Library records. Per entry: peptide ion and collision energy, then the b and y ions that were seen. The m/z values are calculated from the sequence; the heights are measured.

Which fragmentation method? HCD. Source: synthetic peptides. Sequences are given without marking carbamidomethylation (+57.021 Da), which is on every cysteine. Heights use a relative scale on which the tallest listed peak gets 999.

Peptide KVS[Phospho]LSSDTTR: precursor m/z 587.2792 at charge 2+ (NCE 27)
175.119 192 y1
228.171 780 b2
276.167 68 y2
377.214 671 y3
395.169 110 b3
492.241 68 y4
508.253 41 b4
579.273 684 y5
595.285 27 b5
666.305 999 y6
779.389 780 y7
797.344 233 b7
946.388 629 y8
1045.456 123 y9

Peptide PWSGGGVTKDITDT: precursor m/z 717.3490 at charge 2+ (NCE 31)
120.066 30 y1
235.092 170 y2
284.139 230 b2
336.140 20 y3
371.171 90 b3
428.193 70 b4
449.224 999 y4
485.214 420 b5
493.241 60 b10++
542.236 400 b6
549.783 10 b11++
564.251 90 y5
600.306 20 b12++
641.304 20 b7
657.820 60 b13++
692.346 30 y6
742.352 20 b8
793.394 40 y7
870.447 10 b9
985.474 20 b10
1006.505 10 y10
1063.527 40 y11
1098.558 30 b11
1150.559 110 y12
1199.605 10 b12
1336.638 20 y13

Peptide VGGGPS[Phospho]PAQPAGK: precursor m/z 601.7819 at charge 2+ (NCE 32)
147.113 70 y1
157.097 60 b2
204.134 230 y2
214.119 30 b3
271.140 70 b4
275.171 60 y3
334.690 20 y7++
368.193 20 b5
372.224 999 y4
466.716 300 y9++
495.226 100 y10++
500.283 80 y5
523.737 50 y11++
552.248 90 y12++
571.320 40 y6
668.373 380 y7
831.340 70 b9
932.424 50 y9
989.445 20 y10
999.430 10 b11
1046.467 30 y11
1103.488 40 y12

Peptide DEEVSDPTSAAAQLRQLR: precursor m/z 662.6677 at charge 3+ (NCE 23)
245.077 250 b2
374.119 380 b3
473.188 140 b4
557.328 10 y10++
560.220 30 b5
607.852 10 y11++
656.378 500 y12++
675.247 20 b6
713.892 200 y13++
757.408 999 y14++
806.942 390 y15++
871.463 290 y16++

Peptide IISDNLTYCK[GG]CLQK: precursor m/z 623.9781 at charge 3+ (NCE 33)
147.113 310 y1
227.175 410 b2
275.171 160 y2
388.255 160 y3
429.234 20 b4
475.731 60 y6++
543.277 140 b5
548.286 470 y4
557.263 140 y7++
607.786 100 y8++
664.328 100 y9++
721.350 70 y10++
778.863 60 y11++
790.424 370 y5
822.379 220 y12++
878.921 60 y13++
950.455 769 y6
1113.518 949 y7
1214.566 999 y8
1327.650 110 y9
1441.693 30 y10

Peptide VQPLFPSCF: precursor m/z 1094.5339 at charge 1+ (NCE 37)
166.086 40 y1
228.134 889 b2
325.187 200 b3
326.117 999 y2
413.149 230 y3
438.271 40 b4
510.202 909 y4
585.340 10 b5
657.270 200 y5
867.407 10 y7

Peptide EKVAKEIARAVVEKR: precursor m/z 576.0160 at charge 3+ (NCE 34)
175.119 260 y1
258.145 50 b2
303.214 360 y2
357.213 140 b3
428.250 30 b4
429.269 10 y7++
432.257 10 y3
464.788 30 y8++
513.309 10 b9++
521.330 130 y9++
531.325 30 y4
556.345 10 b5
585.851 250 y10++
598.362 20 b11++
630.393 20 y5
647.896 20 b12++
649.899 340 y11++
685.417 999 y12++
701.430 40 y6
712.417 30 b13++
734.952 919 y13++
798.999 10 y14++
1195.716 30 b11
1294.784 30 b12

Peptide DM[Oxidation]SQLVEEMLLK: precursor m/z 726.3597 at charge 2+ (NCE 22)
147.113 239 y1
260.197 282 y2
373.281 195 y3
478.160 521 b4
504.321 195 y4
591.244 434 b5
633.364 304 y5
690.313 261 b6
762.407 934 y6
861.475 934 y7
948.398 87 b8
974.559 999 y8
1079.438 130 b9
1192.522 130 b10
1305.606 130 b11

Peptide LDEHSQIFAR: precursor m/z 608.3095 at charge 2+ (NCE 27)
175.119 230 y1
229.118 230 b2
246.156 130 y2
358.161 60 b3
393.224 300 y3
429.733 779 y7++
494.254 979 y8++
495.220 280 b4
506.309 200 y4
551.767 559 y9++
582.252 130 b5
634.367 310 y5
721.399 999 y6
823.394 110 b7
858.458 270 y7
970.463 60 b8
1041.500 70 b9
1102.528 50 y9